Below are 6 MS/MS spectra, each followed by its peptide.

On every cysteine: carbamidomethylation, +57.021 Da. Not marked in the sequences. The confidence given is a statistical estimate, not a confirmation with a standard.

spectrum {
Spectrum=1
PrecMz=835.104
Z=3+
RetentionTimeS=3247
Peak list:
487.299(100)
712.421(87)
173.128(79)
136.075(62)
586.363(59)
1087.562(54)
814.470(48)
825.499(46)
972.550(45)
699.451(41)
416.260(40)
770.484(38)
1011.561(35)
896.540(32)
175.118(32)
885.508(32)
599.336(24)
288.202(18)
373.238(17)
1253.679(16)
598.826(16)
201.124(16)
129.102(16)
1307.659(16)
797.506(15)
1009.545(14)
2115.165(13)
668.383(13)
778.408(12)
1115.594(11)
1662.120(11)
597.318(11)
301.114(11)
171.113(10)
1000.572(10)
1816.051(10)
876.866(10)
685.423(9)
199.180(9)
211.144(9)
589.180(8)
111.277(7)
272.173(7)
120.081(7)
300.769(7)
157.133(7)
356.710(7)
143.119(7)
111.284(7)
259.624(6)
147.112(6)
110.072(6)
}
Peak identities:
136.08 imm(Y)
143.12 int(VA-CO)
171.11 int(VA)
175.12 y1
201.12 b3 2+
211.14 int(LP)
288.20 y2
301.11 int(ADN)
356.71 b6 2+
373.24 a3
416.26 y3
487.30 y4
586.36 y5
598.83 b11 2+
599.34 b5
699.45 y6
712.42 b6
797.51 a7
814.47 y7
825.50 b7
885.51 y8
896.54 b8
972.55 y9
1011.56 b9
1087.56 y10
1253.68 b12
1307.66 y12
Candidates, best first:
- RMLPTIIADNAGYDSADLVAQLR	0.99

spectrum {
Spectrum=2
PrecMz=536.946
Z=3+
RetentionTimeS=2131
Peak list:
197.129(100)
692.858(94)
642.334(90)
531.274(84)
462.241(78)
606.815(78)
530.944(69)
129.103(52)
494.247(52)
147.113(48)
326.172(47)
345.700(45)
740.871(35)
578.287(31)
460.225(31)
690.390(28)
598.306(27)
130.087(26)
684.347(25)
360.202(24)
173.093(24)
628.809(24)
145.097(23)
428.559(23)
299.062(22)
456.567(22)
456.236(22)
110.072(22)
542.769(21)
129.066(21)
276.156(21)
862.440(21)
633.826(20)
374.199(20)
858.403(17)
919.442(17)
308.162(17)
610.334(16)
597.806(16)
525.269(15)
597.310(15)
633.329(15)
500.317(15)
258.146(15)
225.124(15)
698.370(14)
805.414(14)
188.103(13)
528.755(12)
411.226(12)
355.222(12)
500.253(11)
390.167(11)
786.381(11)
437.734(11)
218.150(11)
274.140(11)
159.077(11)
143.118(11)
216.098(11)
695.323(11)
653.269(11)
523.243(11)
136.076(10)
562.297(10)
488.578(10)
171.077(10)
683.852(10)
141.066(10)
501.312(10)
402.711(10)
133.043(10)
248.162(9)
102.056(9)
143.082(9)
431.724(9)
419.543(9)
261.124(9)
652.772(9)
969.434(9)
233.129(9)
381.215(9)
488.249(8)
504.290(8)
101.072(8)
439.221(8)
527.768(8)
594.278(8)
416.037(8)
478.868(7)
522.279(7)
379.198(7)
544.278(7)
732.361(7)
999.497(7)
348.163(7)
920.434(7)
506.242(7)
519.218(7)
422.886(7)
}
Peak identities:
101.07 imm(Q)
110.07 imm(H)
129.07 int(AG)
129.10 y1-H2O
130.09 y1-NH3
145.10 int(TA-CO)
147.11 y1
173.09 int(TA)
197.13 a2
225.12 b2
308.16 b3-H2O
326.17 b3
345.70 y6 2+
374.20 b7 2+
379.20 b4-H2O
402.71 b8 2+
428.56 y12 3+
431.72 y8 2+
460.23 b9 2+
462.24 y13 3+
500.25 y9 2+
504.29 y4
530.94 precursor-H2O 3+
531.27 precursor-NH3 3+
597.81 y11-H2O 2+
598.31 y11-NH3 2+
606.82 y11 2+
610.33 b6
633.33 y12-H2O 2+
633.83 y12-NH3 2+
642.33 y12 2+
683.85 y13-H2O 2+
684.35 y13-NH3 2+
690.39 y6
692.86 y13 2+
805.41 y7
862.44 y8
919.44 b9
999.50 y9
Candidates, best first:
- (-17.03)-QITAGRHGDSVRNSK	0.99

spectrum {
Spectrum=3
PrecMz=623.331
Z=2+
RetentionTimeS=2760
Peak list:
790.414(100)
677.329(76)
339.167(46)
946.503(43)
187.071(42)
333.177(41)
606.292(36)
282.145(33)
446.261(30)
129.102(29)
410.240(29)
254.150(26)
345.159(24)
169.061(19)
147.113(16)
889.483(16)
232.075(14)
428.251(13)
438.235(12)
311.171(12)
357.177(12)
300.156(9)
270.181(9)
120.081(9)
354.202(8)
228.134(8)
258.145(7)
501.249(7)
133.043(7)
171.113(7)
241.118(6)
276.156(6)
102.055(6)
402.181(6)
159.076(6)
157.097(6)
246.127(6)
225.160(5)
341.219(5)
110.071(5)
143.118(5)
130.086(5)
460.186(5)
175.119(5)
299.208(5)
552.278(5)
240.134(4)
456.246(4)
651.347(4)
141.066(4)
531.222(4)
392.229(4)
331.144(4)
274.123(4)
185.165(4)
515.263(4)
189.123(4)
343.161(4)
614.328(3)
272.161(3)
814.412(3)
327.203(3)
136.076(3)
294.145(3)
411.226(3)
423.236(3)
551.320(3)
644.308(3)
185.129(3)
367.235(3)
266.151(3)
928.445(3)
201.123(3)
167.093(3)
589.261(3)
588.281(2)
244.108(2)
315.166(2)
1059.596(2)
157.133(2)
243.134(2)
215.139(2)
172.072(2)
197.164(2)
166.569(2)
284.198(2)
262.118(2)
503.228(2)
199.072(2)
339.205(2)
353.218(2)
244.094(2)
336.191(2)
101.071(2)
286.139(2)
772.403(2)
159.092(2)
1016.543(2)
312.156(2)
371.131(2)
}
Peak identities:
102.06 a1
129.10 y1-H2O
130.09 y1-NH3
133.04 imm(C(cam))
143.12 int(GL-CO)
147.11 y1
157.10 int(GV)
157.13 int(IA-CO)
159.08 a2
169.06 b2-H2O
171.11 int(GL)
185.13 int(IA)
187.07 b2
228.13 int(GLG)
232.08 int(AC)
246.13 int(CI-CO)
258.15 y2-H2O
270.18 int(LGV)
272.16 a3
274.12 int(CI)
276.16 y2
282.15 b3-H2O
284.20 int(VIA)
300.16 b3
315.17 y3-H2O
327.20 int(GLGV)
331.14 int(CIG)
333.18 y3
339.17 y6 2+
341.22 int(GVIA)
345.16 int(IAC)
357.18 b4
402.18 int(ACIG)
428.25 y4-H2O
438.24 b5-H2O
446.26 y4
456.25 b5
460.19 int(CIGE)
551.32 b6-H2O
588.28 y5-H2O
589.26 y5-NH3
606.29 y5
614.33 precursor-H2O 2+
677.33 y6
772.40 y7-H2O
790.41 y7
889.48 y8
946.50 y9
1059.60 y10
Candidates, best first:
- EGLGVIACIGEK	0.99

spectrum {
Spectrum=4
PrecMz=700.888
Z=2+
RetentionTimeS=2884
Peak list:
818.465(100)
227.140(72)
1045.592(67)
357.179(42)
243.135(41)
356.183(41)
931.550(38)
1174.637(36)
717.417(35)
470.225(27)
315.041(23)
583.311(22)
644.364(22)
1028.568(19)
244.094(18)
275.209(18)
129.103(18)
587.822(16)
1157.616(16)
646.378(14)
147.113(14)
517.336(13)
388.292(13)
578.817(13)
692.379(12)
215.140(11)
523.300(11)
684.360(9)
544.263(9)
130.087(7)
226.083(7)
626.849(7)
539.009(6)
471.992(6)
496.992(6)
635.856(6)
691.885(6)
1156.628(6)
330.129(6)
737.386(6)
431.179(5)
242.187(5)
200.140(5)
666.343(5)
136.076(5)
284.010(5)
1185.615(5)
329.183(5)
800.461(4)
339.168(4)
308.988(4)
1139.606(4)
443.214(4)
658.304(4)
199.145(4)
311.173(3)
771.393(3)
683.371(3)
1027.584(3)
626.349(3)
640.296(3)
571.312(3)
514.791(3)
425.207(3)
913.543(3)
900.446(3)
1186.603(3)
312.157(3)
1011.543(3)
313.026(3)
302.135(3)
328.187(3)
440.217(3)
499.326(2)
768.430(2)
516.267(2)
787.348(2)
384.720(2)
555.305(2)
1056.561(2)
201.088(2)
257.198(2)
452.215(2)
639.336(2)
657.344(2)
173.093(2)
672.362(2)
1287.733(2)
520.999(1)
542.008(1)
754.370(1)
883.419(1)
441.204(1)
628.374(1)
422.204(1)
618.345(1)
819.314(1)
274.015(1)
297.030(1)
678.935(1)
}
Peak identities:
129.10 y1-H2O
130.09 y1-NH3
147.11 y1
173.09 int(TA)
199.15 a2
201.09 int(AE)
215.14 int(LT)
226.08 int(EN-H2O)
227.14 b2
242.19 int(LK)
243.14 int(LE)
244.09 int(EN)
257.20 y2-H2O
275.21 y2
302.14 int(TAE)
311.17 int(NLT-H2O)
328.19 a3
329.18 int(NLT)
330.13 int(AEE)
339.17 int(LEN-H2O)
356.18 b3
357.18 int(LEN)
388.29 y3
431.18 int(TAEE)
443.21 int(AEEL)
452.22 b4-H2O
470.23 b4
499.33 y4-H2O
514.79 y9-NH3 2+
517.34 y4
523.30 y9 2+
578.82 y10-H2O 2+
583.31 b5
587.82 y10 2+
628.37 y5-H2O
635.86 y11-NH3 2+
644.36 y11 2+
646.38 y5
666.34 b6-H2O
684.36 b6
691.89 precursor-H2O 2+
692.38 precursor-NH3 2+
717.42 y6
737.39 b7-H2O
800.46 y7-H2O
818.47 y7
913.54 y8-H2O
931.55 y8
1027.58 y9-H2O
1028.57 y9-NH3
1045.59 y9
1156.63 y10-H2O
1157.62 y10-NH3
1174.64 y10
Candidates, best first:
- (+42.01)-ALENLTAEELKK	0.99

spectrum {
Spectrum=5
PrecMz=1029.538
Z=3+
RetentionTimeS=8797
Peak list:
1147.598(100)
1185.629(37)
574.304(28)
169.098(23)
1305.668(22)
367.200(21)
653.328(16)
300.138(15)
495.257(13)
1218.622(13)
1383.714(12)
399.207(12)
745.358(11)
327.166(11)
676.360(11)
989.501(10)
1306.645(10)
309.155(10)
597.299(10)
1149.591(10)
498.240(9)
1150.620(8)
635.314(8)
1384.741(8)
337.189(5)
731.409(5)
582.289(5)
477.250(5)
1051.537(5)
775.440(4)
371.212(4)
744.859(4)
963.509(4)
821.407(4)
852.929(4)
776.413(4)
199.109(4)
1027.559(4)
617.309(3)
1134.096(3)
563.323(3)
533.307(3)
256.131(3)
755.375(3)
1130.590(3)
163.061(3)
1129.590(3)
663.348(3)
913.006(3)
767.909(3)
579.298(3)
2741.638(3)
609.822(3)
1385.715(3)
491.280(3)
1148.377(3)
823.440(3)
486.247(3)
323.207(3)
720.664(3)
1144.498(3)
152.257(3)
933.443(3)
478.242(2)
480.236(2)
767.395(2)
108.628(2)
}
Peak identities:
169.10 int(AP)
199.11 int(PT)
256.13 b3
300.14 int(PAM)
309.16 b4-H2O
327.17 b4
337.19 int(APAP)
367.20 int(PTPA)
399.21 int(PAMV)
477.25 b6-H2O
491.28 y5
495.26 b6
498.24 int(PTPAM)
533.31 int(PAPAPV)
563.32 int(PAPVPT)
574.30 y12 2+
582.29 b7
609.82 y13 2+
635.31 b8-H2O
653.33 b8
676.36 y7
775.44 y8
821.41 b10
963.51 y10
989.50 b12
1129.59 y12-H2O
1130.59 y12-NH3
1147.60 y12
1185.63 b14
1218.62 y13
1305.67 y14
1383.71 b16
Candidates, best first:
- SAPAPASAPAPAPVPTPAMVSAPSSTVNASASVK	0.90

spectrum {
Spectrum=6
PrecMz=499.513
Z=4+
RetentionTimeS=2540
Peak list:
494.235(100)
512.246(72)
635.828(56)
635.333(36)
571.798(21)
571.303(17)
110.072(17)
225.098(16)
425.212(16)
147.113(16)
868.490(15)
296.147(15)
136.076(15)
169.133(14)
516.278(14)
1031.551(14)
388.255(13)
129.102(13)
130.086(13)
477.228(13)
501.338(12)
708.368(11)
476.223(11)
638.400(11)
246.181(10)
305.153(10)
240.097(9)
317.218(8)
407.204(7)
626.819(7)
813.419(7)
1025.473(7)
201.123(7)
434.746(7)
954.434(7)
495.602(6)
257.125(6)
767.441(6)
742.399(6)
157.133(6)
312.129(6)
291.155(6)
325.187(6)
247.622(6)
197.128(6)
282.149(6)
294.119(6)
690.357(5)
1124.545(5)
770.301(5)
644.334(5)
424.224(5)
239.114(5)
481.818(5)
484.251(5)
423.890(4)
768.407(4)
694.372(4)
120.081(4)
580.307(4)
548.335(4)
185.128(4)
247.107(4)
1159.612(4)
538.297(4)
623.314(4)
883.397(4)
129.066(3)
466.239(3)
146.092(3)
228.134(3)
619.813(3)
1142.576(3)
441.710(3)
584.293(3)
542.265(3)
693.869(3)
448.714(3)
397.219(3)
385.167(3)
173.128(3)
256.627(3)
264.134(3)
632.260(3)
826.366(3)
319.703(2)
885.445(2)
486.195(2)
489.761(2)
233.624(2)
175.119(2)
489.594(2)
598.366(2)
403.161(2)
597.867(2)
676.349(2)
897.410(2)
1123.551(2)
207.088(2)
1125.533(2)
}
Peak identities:
110.07 imm(H)
129.10 y1-H2O
130.09 y1-NH3
136.08 imm(Y)
147.11 y1
157.13 int(LA-CO)
169.13 int(PV-CO)
173.13 int(SL-CO)
185.13 int(LA)
197.13 int(PV)
201.12 int(SL)
207.09 b2-H2O
225.10 b2
228.13 int(VQ)
246.18 y2
247.62 b5-H2O 2+
256.63 b5 2+
257.13 int(QQ)
294.12 b3-H2O
296.15 b6-H2O 2+
305.15 b6 2+
312.13 b3
317.22 y3
319.70 y6 2+
325.19 int(PVQ)
388.26 y4
397.22 a4
407.20 b4-H2O
425.21 b4
434.75 y8 2+
484.25 a5
494.24 b5-H2O
501.34 y5
512.25 b5
516.28 y9 2+
571.30 y10-H2O 2+
571.80 y10-NH3 2+
580.31 y10 2+
635.33 y11-H2O 2+
635.83 y11-NH3 2+
638.40 y6
644.33 y11 2+
690.36 b7-H2O
693.87 y12 2+
694.37 y12 2+ isotope
708.37 b7
742.40 y13 2+
767.44 y7
868.49 y8
1031.55 y9
1142.58 y10-NH3
1159.61 y10
Candidates, best first:
- HSSLSPVQQYTEHLAAVK	0.99

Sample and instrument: The sample was sourced from Homo sapiens. Ion dissociation was performed by HCD.